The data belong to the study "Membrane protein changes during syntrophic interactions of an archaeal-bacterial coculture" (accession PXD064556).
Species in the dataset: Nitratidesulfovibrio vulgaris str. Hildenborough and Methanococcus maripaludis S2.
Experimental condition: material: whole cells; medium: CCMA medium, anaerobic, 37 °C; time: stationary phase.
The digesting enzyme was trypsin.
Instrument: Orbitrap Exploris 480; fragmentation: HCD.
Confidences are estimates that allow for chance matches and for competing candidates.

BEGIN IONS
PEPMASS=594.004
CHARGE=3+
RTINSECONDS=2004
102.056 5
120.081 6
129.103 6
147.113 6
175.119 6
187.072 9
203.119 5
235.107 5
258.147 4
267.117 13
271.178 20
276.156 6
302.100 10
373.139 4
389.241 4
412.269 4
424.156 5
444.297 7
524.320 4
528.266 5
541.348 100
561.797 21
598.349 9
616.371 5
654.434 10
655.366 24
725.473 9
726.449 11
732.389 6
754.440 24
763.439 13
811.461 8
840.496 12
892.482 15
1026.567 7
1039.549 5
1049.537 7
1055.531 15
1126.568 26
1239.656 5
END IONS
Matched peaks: {"175.119": "y1", "444.297": "y4", "541.348": "y5", "271.178": "y5++", "654.434": "y6", "725.473": "y7", "840.496": "y8", "1026.567": "y10", "412.269": "b4", "598.349": "b5", "655.366": "b6", "754.440": "b7", "811.461": "b8", "1055.531": "b10", "528.266": "b10++", "1126.568": "b11", "1239.656": "b12", "524.320": "y5-NH3", "726.449": "a7", "187.072": "internal GE", "302.100": "internal GED", "373.139": "internal GEDA", "102.056": "E immonium"}
Top candidate: RLAAWGVGEDAIPGLVR
Match confidence: very high
Modified residues: none
Formula: C80H130N24O22
Calculated monoisotopic mass: 1778.9792 Da
Explained intensity: 72%
Bonds covered: 11 of 16
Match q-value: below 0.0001
Species: Nitratidesulfovibrio vulgaris
Measured neutral mass: 1778.990 Da
Order not shown by the fragments: R1-A4, G14-V16
Likely co-fragmented peptide: M[Oxidation]FEFNLIEK [z=2] - y1 147.113, y2 276.156, y3 389.241, b3 424.156, y5 616.371, y6 763.439, y7 892.482, y8 1039.549